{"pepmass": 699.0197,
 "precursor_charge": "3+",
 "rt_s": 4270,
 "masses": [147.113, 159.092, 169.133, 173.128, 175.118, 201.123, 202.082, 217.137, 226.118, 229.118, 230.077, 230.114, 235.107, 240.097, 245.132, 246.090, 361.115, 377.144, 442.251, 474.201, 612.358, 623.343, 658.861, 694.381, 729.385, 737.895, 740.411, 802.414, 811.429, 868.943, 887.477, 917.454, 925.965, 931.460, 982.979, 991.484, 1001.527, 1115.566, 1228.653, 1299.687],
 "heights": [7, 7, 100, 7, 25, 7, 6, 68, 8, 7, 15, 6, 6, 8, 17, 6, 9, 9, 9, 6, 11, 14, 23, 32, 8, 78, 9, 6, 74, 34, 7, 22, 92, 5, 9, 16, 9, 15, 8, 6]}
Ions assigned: y1+ +R 175.118, y10++ 623.343, y11++ +A 658.861, y12++ +A 694.381, y13++ +S 737.895, y14++ +F 811.429, y15++ +D 868.943, y16++ +N 925.965, y17++ +M 991.484, b2+ +LM 245.132, b4+ +ND 474.201, y3-NH3+ 442.251, y5-NH3+ 612.358, y6-NH3+ 740.411, y7-NH3+ 887.477, y8-NH3+ 1001.527, y9-NH3+ 1115.566, y10-NH3+ 1228.653, y11-NH3+ 1299.687, y13-NH3++ 729.385, y16-NH3++ 917.454, y17-NH3++ 982.979, a2+ 217.137, ND-CO internal 202.082, ND internal 230.077, SAA internal 230.114, FS internal 235.107, MN internal 246.090, MND internal 361.115, NDF internal 377.144
Best match: LMNDFSAALNNFQAVQRR
Match probability: 99%
Elemental formula: C90H143N29O27S
Error: -2.7 ppm
Source protein: Syntaxin-12 (STX12, Q86Y82)
Residues: 106-123
Observed mass: 2094.037 Da
Stretches of unproven order: L9-R17

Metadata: This one is from Homo sapiens. Conditions of this sample: clinical group: rheumatoid arthritis; material: CD14+ monocytes; method: LC-MS/MS Q Exactive. Enzyme: trypsin. Precursors were fragmented using HCD.